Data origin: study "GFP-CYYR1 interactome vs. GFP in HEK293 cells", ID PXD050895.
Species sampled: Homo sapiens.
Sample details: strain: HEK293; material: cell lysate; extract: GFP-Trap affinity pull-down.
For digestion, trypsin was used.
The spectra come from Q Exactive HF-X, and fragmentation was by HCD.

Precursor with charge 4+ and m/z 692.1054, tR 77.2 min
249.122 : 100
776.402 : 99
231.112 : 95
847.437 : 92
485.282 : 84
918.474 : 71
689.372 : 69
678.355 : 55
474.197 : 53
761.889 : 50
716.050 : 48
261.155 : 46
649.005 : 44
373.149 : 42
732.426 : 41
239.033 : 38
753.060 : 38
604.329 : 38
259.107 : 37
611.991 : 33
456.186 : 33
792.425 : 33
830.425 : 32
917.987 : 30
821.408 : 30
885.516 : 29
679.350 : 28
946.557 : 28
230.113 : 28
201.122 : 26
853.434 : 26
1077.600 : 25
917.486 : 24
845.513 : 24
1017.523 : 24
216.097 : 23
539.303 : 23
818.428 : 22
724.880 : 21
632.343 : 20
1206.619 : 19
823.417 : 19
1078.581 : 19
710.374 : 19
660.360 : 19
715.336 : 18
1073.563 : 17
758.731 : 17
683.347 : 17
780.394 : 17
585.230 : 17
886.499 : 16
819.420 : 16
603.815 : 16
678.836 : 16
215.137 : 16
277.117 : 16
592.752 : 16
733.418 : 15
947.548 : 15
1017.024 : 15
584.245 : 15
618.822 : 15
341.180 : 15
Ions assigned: 249.12 -> a2, 678.36 -> y17 3+, 474.20 -> b4-H2O, 716.05 -> y18 3+, 261.16 -> y2, 373.15 -> b3-H2O, 732.43 -> y6, 604.33 -> y5, 259.11 -> b2-H2O, 611.99 -> y15 3+, 792.43 -> y20 3+, 830.43 -> y21 3+, 917.99 -> y15 2+ isotope, 946.56 -> y8, 230.11 -> int(TQ), 853.43 -> y14 2+, 1077.60 -> y9, 917.49 -> y15 2+, 845.51 -> y7, 1017.52 -> y17 2+ isotope, 216.10 -> int(NT), 539.30 -> y9 2+, 724.88 -> y12 2+, 1206.62 -> y10, 660.36 -> y11 2+, 715.34 -> b6-H2O, 1073.56 -> y18 2+, 758.73 -> y19 3+, 780.39 -> b13 2+, 603.82 -> y10 2+, 215.14 -> int(TI), 277.12 -> b2, 1017.02 -> y17 2+
Likeliest peptide: EFNTQLAQKEQELEMTIKETINK
P(correct): 0.99
Mass error: -1.0 ppm; Intensity explained: 48%; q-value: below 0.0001; Taxon: Homo sapiens; Neutral mass: 2764.392 Da